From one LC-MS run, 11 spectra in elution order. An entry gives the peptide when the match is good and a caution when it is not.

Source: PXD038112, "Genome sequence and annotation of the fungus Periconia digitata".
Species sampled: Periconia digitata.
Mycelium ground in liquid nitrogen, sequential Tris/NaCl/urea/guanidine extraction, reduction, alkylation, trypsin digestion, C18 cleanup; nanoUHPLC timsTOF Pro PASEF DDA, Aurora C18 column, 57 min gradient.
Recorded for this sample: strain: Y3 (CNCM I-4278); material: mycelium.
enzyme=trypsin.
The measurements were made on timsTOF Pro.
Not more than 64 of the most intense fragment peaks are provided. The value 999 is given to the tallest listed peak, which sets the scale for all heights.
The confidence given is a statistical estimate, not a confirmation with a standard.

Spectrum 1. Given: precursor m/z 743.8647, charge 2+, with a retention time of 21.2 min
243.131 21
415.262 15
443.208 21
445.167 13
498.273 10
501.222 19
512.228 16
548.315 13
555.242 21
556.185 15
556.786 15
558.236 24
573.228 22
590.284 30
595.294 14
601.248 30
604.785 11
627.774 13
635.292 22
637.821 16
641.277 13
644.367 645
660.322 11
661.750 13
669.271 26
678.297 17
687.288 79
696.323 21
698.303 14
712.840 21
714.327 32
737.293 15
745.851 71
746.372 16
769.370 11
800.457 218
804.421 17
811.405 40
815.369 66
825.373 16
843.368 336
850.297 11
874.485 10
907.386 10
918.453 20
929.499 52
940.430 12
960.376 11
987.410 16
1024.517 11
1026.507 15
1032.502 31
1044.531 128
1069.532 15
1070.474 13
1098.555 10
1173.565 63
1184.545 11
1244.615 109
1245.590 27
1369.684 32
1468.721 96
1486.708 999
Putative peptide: LEAEDEGVPSTAIR
Confidence in the match: very strong
Precursor mass error: -10.9 ppm; Order taken from the database: L1-E2, G7-V8, S10-R14
Marked peaks: b2 = 243.131, b4 = 443.208, b5 = 558.236, y6 = 644.367, b6-H2O = 669.271, b6 = 687.288, y8 = 800.457, a8 = 815.369, b8-H2O = 825.373, b8 = 843.368, y9 = 929.499, b9 = 940.430, y10-H2O = 1026.507, y10 = 1044.531, y11 = 1173.565, y12 = 1244.615

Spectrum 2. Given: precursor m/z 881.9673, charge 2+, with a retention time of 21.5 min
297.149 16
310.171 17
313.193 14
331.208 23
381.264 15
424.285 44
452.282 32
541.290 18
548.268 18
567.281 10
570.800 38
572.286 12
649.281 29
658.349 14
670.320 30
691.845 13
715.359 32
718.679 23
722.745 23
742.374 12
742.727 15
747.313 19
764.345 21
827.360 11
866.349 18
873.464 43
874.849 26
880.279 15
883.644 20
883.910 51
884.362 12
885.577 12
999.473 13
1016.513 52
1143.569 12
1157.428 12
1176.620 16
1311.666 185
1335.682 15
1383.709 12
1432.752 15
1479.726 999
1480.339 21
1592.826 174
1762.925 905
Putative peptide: GLLPAPAQTQAGAQQPSK
Confidence in the match: strong
Precursor mass error: -9.8 ppm; Order taken from the database: G1-L2, P6-A7, Q8-A11, P16-K18
Marked peaks: y3-H2O = 313.193, a5 = 424.285, b5 = 452.282, y11++ = 572.286, y6 = 658.349, y14++ = 691.845, y7 = 715.359, p-NH3++ = 873.464, y11 = 1143.569, b13 = 1176.620, y13 = 1311.666, b15 = 1432.752, y15 = 1479.726, y16 = 1592.826, p = 1762.925

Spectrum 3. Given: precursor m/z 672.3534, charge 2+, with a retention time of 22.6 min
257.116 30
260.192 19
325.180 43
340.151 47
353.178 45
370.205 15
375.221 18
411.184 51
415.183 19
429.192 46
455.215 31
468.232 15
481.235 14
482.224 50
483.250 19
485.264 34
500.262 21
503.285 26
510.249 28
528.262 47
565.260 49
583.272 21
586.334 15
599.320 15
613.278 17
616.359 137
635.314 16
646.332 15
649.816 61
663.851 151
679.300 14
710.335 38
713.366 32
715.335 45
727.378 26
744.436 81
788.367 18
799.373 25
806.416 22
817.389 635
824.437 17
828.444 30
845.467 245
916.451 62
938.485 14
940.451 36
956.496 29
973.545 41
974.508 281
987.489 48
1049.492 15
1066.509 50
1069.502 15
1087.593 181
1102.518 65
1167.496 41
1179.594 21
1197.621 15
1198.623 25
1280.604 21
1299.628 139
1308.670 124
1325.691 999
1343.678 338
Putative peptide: QQIETQLQDLK
Confidence in the match: very strong
Precursor mass error: -12.6 ppm; Order taken from the database: none
Marked peaks: y2 = 260.192, b3-NH3 = 353.178, b3 = 370.205, y3 = 375.221, b4-H2O = 481.235, b4-NH3 = 482.224, y4-H2O = 485.264, y4 = 503.285, b5-NH3 = 583.272, y10-H2O++ = 599.320, y5 = 616.359, p-NH3++ = 663.851, b6-H2O = 710.335, y6 = 744.436, y7-NH3 = 828.444, y7 = 845.467, y8-H2O = 956.496, y8 = 974.508, b9-H2O = 1066.509, y9 = 1087.593, b10-H2O = 1179.594, b10 = 1197.621, y10-NH3 = 1198.623
Probable second peptide in the scan: ELDAVPEVEESK (2+), giving b4 = 429.192, b5 = 528.262, y7 = 817.389, y8 = 916.451, y9 = 987.489, y10 = 1102.518

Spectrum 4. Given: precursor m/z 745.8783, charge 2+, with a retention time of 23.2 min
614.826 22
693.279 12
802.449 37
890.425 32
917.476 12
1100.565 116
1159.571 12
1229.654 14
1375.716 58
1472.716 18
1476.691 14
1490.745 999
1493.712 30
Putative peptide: DFKPIGSLSAANDR
Confidence in the match: strong
Precursor mass error: -7.0 ppm; Order taken from the database: P4-I5, G6-R14
Marked peaks: y12++ = 614.826, y9 = 890.425, y11 = 1100.565, y13 = 1375.716

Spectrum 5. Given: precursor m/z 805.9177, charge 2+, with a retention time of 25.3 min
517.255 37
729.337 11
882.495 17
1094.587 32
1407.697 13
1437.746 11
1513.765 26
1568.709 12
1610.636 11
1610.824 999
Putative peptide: RLEAEGILPDPDASK
Confidence in the match: weak
Marked peaks: y5 = 517.255, y7 = 729.337, b8 = 882.495, b10 = 1094.587

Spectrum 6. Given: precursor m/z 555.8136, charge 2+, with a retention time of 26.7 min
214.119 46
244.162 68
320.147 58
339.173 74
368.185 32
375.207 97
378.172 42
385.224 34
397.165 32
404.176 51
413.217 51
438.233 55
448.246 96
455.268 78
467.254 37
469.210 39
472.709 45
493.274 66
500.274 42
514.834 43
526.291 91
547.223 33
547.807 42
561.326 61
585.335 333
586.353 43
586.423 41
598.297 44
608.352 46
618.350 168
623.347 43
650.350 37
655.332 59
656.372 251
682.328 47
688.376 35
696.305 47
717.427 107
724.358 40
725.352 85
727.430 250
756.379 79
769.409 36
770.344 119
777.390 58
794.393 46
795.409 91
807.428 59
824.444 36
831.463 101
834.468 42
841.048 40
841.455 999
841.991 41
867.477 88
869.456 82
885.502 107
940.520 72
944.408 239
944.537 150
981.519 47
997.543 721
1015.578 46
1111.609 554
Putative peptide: IGVNAAPLMPK
Confidence in the match: very strong
Precursor mass error: -12.6 ppm; Order taken from the database: P10-K11
Marked peaks: int VN = 214.119, y2 = 244.162, y3 = 375.207, int APLM = 413.217, b5-NH3 = 438.233, b5 = 455.268, b6 = 526.291, y5 = 585.335, b7 = 623.347, y6 = 656.372, y7 = 727.430, y8-NH3 = 824.444, y8 = 841.455, b9 = 867.477, y9 = 940.520, y10 = 997.543

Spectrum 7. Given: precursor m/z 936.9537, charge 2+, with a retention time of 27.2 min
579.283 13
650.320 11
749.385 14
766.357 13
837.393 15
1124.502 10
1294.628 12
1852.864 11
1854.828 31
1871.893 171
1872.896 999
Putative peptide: HEAAAVAVDTLNETEFR
Confidence in the match: weak
Marked peaks: b6 = 579.283, b7 = 650.320, b8 = 749.385, y9 = 1124.502, y11 = 1294.628, p = 1872.896

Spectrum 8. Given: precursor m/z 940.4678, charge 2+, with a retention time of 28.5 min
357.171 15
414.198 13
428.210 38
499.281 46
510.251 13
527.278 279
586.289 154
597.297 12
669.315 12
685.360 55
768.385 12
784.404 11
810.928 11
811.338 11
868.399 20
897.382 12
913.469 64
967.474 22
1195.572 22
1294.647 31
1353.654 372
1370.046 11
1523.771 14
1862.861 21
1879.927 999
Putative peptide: LQDAVPDEVEVVPEGQR
Confidence in the match: strong
Precursor mass error: -6.0 ppm; Order taken from the database: L1-D3, P6-E8, E10-V11, P13-R17
Marked peaks: b3 = 357.171, int QDAV = 414.198, b4 = 428.210, a5 = 499.281, b5-NH3 = 510.251, b5 = 527.278, y5 = 586.289, y6 = 685.360, b8 = 868.399, y8 = 913.469, b9 = 967.474, b11 = 1195.572, b12 = 1294.647, y12 = 1353.654, y14 = 1523.771, p = 1879.927

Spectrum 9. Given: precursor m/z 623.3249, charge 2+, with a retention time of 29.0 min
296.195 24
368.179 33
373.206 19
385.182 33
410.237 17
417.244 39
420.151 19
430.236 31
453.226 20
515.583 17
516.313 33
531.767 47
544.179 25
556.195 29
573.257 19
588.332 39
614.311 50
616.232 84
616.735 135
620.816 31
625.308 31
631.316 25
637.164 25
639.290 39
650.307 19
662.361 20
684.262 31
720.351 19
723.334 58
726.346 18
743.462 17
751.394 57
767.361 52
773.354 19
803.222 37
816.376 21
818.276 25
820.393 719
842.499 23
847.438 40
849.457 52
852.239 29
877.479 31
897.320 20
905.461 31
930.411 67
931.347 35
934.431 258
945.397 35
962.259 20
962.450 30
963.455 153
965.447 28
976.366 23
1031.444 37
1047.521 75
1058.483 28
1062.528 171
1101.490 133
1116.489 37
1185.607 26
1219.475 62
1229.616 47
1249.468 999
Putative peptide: AIVDC(+57.02)VEQIAK
Confidence in the match: strong
Precursor mass error: -6.6 ppm; Order taken from the database: A1-V3, C5-V6, E7-K11
Marked peaks: y5 = 588.332, y7 = 847.438, y8 = 962.450

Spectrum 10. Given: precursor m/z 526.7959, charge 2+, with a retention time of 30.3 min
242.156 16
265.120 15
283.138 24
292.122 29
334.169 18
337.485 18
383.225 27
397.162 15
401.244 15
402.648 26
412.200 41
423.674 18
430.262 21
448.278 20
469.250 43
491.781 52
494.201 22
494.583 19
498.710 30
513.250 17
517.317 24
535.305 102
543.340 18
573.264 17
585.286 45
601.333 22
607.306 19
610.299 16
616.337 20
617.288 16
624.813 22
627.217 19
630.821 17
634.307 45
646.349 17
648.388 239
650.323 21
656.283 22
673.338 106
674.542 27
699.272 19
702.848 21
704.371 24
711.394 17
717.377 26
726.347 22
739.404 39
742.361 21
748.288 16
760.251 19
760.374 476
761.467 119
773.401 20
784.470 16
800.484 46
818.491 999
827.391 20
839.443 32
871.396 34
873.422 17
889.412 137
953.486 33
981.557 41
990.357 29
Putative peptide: AYGLLSSLTK
Confidence in the match: very strong
Precursor mass error: -13.4 ppm; Order taken from the database: S7-K10
Marked peaks: b3 = 292.122, y4-H2O = 430.262, y4 = 448.278, y5 = 535.305, y6 = 648.388, y7 = 761.467, y8-H2O = 800.484, y8 = 818.491, y9 = 981.557

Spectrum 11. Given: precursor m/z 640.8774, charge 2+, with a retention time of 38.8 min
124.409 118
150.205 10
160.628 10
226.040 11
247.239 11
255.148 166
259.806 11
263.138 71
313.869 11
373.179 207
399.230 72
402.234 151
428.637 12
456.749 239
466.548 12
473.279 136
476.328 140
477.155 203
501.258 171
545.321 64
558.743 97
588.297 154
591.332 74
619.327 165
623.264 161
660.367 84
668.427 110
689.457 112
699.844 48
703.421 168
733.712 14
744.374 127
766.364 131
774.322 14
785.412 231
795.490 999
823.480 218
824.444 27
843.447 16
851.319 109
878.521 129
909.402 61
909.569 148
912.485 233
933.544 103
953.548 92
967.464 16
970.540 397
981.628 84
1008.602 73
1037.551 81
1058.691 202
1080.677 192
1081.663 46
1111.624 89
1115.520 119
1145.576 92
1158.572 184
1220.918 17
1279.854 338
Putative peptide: SVWLPIVPELK
Confidence in the match: weak
Marked peaks: b7 = 795.490